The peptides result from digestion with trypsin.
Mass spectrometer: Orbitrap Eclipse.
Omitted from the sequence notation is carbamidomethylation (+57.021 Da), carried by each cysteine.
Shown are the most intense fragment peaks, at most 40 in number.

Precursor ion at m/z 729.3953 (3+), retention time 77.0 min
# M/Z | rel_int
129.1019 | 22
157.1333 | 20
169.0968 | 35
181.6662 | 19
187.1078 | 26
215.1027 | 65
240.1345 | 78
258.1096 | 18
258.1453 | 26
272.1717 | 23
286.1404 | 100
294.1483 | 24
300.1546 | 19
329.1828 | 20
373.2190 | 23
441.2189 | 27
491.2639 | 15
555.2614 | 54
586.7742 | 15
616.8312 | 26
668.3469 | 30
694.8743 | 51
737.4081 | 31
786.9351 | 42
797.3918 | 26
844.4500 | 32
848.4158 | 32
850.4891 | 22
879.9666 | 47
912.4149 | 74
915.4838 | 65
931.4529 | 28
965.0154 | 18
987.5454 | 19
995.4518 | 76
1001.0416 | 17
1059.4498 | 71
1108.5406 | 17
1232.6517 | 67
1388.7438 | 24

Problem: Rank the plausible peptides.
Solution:
* VSAVAADIAGVGSTHINHLTPR (confidence 0.99)

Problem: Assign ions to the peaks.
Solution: 169.0968: b2-18, 187.1078: b2, 240.1345: b3-18, 258.1096: AAD internal, 258.1453: b3, 272.1717: y2, 300.1546: ADI internal, 329.1828: SAVA internal, 373.2190: y3, 616.8312: y11(2+), 694.8743: y13(2+), 737.4081: y6, 786.9351: y15(2+), 844.4500: y16(2+), 850.4891: y7, 879.9666: y17(2+), 915.4838: y18(2+), 965.0154: y19(2+), 987.5454: y8, 1232.6517: y11, 1388.7438: y13
Apparently also in the isolation window: VDALM[+15.9949]DEINFM[+15.9949]K [z=2] - 215.1027: b2, 286.1404: b3, 294.1483: y2, 441.2189: y3, 555.2614: y4, 668.3469: y5, 797.3918: y6, 912.4149: y7, 1059.4498: y8